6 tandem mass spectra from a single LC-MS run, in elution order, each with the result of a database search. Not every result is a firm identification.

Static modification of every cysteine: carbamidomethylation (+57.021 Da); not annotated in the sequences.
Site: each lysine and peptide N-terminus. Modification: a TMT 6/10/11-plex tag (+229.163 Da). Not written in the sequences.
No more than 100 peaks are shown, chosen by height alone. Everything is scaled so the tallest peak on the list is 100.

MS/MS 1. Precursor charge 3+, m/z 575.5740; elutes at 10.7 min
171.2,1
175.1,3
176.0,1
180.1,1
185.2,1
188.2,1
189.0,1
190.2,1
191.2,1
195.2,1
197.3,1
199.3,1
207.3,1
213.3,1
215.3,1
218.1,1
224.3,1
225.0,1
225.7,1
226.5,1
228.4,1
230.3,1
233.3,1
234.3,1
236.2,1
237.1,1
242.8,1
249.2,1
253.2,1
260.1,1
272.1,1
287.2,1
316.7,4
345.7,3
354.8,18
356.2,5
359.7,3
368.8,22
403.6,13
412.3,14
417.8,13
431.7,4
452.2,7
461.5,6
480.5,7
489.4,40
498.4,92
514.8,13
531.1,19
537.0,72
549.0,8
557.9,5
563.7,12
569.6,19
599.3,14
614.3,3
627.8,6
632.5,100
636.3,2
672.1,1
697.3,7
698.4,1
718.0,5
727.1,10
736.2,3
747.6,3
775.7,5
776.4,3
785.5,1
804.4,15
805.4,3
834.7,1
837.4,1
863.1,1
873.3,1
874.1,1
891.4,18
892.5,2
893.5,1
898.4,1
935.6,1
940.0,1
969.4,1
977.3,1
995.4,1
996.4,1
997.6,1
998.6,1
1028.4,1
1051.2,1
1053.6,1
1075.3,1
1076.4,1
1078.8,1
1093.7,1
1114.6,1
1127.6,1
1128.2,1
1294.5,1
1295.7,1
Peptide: GS(+79.97)QDHSGDPTSGDR
Posterior probability: 99%
PTMs: phosphorylation on S2; Molecular formula: C61[13C]4H103N21[15N]O31P; Theoretical neutral mass: 1723.7002 Da; Explained intensity: 67%
Peak labels:
| m/z | ion |
|---|---|
| 175.1 | y1 |
| 316.7 | y6++ |
| 356.2 | b2-H3PO4 |
| 368.8 | b5-H3PO4++ |
| 412.3 | b6-H3PO4++ |
| 417.8 | b5++ |
| 461.5 | b6++ |
| 489.4 | b7++ |
| 498.4 | b8-H3PO4++ |
| 514.8 | y10++ |
| 569.6 | precursor-H2O+++ |
| 599.3 | b4-H3PO4 |
| 614.3 | y6-H2O |
| 632.5 | y6 |
| 636.3 | y12++ |
| 697.3 | b4 |
| 698.4 | b4 isotope |
| 727.1 | b13-H3PO4++ |
| 736.2 | b5-H3PO4 |
| 747.6 | y7 |
| 775.7 | b13++ |
| 804.4 | y8 |
| 805.4 | y8 isotope |
| 891.4 | y9 |
| 892.5 | y9 isotope |

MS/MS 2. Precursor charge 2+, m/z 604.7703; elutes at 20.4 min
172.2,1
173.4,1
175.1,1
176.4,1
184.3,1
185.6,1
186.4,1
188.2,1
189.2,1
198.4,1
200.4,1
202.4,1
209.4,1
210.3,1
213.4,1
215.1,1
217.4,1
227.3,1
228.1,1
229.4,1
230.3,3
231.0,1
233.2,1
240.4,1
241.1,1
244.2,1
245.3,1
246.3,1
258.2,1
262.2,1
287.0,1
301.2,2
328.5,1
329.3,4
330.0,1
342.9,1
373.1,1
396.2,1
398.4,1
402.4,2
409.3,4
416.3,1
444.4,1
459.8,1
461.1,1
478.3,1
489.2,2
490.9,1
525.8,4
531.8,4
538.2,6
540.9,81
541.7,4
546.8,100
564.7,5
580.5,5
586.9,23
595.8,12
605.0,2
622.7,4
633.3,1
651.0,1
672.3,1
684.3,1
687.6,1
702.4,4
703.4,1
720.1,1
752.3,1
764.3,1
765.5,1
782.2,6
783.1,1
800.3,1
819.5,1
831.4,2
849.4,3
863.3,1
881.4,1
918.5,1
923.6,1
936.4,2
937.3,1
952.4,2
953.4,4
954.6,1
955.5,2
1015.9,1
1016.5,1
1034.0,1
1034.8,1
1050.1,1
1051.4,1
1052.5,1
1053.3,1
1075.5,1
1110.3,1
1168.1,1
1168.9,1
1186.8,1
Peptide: VCGSS(+79.97)FSR
Posterior probability: 95%
PTMs: phosphorylation on S5; Molecular formula: C44[13C]4H79N13[15N]O18PS; Theoretical neutral mass: 1207.5260 Da; Explained intensity: 41%
Peak labels:
| m/z | ion |
|---|---|
| 301.2 | a1 |
| 329.3 | b1 |
| 409.3 | y3 |
| 489.2 | b2 |
| 546.8 | b3 |
| 595.8 | precursor-H2O++ |
| 849.4 | b6-H3PO4 |
| 936.4 | b7-H3PO4 |
| 937.3 | b7-H3PO4 isotope |

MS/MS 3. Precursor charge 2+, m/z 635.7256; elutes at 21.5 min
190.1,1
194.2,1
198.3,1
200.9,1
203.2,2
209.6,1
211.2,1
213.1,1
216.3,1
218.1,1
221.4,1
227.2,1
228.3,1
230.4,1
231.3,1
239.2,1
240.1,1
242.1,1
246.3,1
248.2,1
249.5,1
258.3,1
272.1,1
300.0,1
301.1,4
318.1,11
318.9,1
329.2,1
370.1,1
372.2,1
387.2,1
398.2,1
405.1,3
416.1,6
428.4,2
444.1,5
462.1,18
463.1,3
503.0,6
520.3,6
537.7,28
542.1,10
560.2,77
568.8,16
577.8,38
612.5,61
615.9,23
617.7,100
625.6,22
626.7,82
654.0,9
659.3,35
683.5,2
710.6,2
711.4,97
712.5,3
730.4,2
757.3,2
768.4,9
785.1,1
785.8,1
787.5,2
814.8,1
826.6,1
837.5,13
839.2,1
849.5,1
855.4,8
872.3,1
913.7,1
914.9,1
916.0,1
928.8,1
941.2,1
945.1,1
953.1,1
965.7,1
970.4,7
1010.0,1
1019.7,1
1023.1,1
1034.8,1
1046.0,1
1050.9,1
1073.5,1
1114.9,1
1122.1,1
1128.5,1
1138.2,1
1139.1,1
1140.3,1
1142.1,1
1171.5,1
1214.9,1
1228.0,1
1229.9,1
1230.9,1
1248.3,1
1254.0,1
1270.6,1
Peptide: GS(+79.97)SAVGSDS(+79.97)D
Posterior probability: 60%
Other possibilities: GSS(+79.97)AVGSDS(+79.97)D 35%
Peak labels, taking the likeliest candidate:
| m/z | ion |
|---|---|
| 203.2 | y2-H3PO4 |
| 301.1 | y2 |
| 318.1 | y3-H3PO4 |
| 405.1 | y4-H3PO4 |
| 416.1 | y3 |
| 462.1 | y5-H3PO4 |
| 463.1 | y5-H3PO4 isotope |
| 503.0 | y4 |
| 542.1 | y5-H2O |
| 560.2 | y5 |
| 626.7 | precursor-H2O++ |
| 659.3 | y6 |
| 711.4 | b5 |
| 712.5 | b5 isotope |
| 768.4 | b6 |
| 837.5 | b7-H2O |
| 855.4 | b7 |
| 970.4 | b8 |

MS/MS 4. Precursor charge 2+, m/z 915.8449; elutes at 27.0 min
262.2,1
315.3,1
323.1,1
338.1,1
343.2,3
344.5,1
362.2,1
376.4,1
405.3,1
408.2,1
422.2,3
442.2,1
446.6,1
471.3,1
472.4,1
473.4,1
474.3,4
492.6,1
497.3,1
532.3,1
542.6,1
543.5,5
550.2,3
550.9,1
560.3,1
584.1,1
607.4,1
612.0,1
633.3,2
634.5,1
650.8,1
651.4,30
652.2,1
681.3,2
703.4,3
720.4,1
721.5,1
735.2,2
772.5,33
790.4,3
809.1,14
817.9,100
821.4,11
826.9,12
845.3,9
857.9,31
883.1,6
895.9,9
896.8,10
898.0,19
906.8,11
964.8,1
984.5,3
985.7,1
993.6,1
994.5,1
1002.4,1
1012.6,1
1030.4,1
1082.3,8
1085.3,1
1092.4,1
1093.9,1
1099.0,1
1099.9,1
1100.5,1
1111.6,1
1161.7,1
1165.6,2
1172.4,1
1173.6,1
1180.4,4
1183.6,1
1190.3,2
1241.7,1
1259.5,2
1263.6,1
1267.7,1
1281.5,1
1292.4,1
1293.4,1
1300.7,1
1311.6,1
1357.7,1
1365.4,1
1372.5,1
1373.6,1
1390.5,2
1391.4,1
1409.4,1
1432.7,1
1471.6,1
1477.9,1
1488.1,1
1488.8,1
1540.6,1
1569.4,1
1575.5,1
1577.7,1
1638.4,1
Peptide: IMS(+79.97)CS(+79.97)PDTQCSR
Posterior probability: 99%
PTMs: phosphorylation on S3 and phosphorylation on S5; Molecular formula: C62[13C]4H114N19[15N]O30P2S3; Theoretical neutral mass: 1829.6752 Da; Explained intensity: 21%
Peak labels:
| m/z | ion |
|---|---|
| 343.2 | b1 |
| 422.2 | y3 |
| 474.3 | b2 |
| 550.2 | y4 |
| 651.4 | y5 |
| 652.2 | y5 isotope |
| 703.4 | b4-H3PO4 |
| 845.3 | y7-H2O |
| 906.8 | precursor-H2O++ |
| 1082.3 | b7-H3PO4 |
| 1092.4 | y9-H3PO4 |
| 1180.4 | b7 |
| 1259.5 | y10-H3PO4 |

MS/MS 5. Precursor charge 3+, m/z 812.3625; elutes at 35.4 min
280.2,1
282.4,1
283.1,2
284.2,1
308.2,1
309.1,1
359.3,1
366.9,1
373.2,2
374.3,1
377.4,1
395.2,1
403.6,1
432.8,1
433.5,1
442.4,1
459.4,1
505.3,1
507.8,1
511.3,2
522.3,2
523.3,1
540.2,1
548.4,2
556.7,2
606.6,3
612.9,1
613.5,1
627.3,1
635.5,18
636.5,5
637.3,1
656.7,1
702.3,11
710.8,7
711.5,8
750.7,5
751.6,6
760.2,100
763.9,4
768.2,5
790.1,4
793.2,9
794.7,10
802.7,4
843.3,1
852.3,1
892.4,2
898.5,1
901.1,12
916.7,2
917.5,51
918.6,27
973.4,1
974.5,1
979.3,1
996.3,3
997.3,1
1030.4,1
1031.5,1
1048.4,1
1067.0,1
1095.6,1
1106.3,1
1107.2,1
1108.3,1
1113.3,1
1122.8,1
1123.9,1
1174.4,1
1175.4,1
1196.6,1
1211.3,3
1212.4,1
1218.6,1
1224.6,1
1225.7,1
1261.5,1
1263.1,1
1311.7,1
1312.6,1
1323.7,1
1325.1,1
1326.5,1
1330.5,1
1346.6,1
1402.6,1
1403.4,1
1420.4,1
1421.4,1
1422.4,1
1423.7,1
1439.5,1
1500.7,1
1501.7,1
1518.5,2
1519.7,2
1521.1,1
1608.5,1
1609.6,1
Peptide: EYIPGQPPLSQSS(+79.97)DSS(+79.97)PTR
Posterior probability: 60%
Other possibilities: EYIPGQPPLSQSSDS(+79.97)S(+79.97)PTR 10%; EYIPGQPPLSQS(+79.97)SDSS(+79.97)PTR 10%; EYIPGQPPLSQSS(+79.97)DS(+79.97)SPTR 10%
Peak labels, taking the likeliest candidate:
| m/z | ion |
|---|---|
| 606.6 | y10++ |
| 635.5 | b3 |
| 636.5 | b3 isotope |
| 702.3 | y12-H2O++ |
| 710.8 | y13-H3PO4++ |
| 711.5 | y12++ or b11-H2O++ |
| 750.7 | y13-H2O++ |
| 760.2 | y13++ |
| 763.9 | b12++ |
| 901.1 | y16++ |
| 917.5 | b6 |
| 918.6 | b6 isotope |
| 996.3 | y8 |
| 997.3 | y8 isotope |
| 1211.3 | y10 |
| 1212.4 | y10 isotope |
| 1518.5 | y13 |
| 1519.7 | y13 isotope |

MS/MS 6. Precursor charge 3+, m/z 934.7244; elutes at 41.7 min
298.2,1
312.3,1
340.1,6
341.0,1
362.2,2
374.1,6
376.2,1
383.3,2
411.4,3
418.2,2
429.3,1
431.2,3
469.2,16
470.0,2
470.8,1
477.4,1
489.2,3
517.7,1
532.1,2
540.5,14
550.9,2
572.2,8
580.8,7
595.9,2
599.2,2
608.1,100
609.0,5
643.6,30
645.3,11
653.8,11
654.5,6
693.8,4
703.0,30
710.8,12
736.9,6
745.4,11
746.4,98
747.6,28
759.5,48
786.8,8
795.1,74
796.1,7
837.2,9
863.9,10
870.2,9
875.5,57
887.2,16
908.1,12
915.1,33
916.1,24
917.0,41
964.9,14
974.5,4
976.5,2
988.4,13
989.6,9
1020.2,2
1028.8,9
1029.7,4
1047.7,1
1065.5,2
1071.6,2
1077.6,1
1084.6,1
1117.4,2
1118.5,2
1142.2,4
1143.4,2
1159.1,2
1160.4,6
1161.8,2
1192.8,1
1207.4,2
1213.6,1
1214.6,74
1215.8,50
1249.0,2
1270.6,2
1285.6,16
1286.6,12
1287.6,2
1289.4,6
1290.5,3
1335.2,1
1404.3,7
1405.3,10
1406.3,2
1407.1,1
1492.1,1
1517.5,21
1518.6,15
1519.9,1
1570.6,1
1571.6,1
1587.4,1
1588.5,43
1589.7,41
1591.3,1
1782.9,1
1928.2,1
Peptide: CS(+79.97)DSQSWEDIAPEIEPCAENR
Posterior probability: 50%
Other possibilities: CSDSQS(+79.97)WEDIAPEIEPCAENR 25%; CSDS(+79.97)QSWEDIAPEIEPCAENR 20%
Peak labels, taking the likeliest candidate:
| m/z | ion |
|---|---|
| 362.2 | a1 |
| 418.2 | y3 |
| 489.2 | y4 |
| 580.8 | b7++ |
| 608.1 | y10++ |
| 643.6 | y11++ |
| 645.3 | b8++ |
| 703.0 | b9++ |
| 746.4 | y6 |
| 747.6 | y6 isotope |
| 759.5 | b10++ |
| 795.1 | b11++ |
| 870.2 | b5-NH3 |
| 875.5 | y7 |
| 887.2 | b5 |
| 908.1 | b13++ |
| 915.1 | y15++ |
| 974.5 | b6 |
| 988.4 | y8 |
| 1028.8 | b15++ or b16-H3PO4++ |
| 1160.4 | b7 |
| 1214.6 | y10 |
| 1215.8 | y10 isotope |
| 1285.6 | y11 |
| 1286.6 | y11 isotope |
| 1289.4 | b8 |
| 1290.5 | b8 isotope |
| 1517.5 | b10 |
| 1518.6 | b10 isotope |
| 1588.5 | b11 |
| 1589.7 | b11 isotope |

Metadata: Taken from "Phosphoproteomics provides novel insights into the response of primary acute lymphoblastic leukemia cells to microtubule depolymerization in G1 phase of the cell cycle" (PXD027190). This one is from Homo sapiens. The study asks which protein expression and phosphorylation changes follow microtubule depolymerization by vincristine in G1-phase primary acute lymphoblastic leukemia cells. Elutriated G1 cells were treated with vehicle or vincristine for 12 h, with or without palbociclib pretreatment to block death induction, in biological triplicate and measured by TMT-multiplexed phosphoproteomics and total proteomics. Sample conditions: strain: ALL-5 primary acute lymphoblastic leukemia cells; material: cells (G1 phase, elutriated); health: acute lymphoblastic leukemia; medium: Iscove's Modified Dulbecco's Medium with supplements; extract: phosphopeptide enriched (TiO2 and Fe-NTA). The protease used was trypsin. Acquired on Orbitrap Fusion Lumos. Fragments were measured at unit resolution, so match them within 0.5 m/z.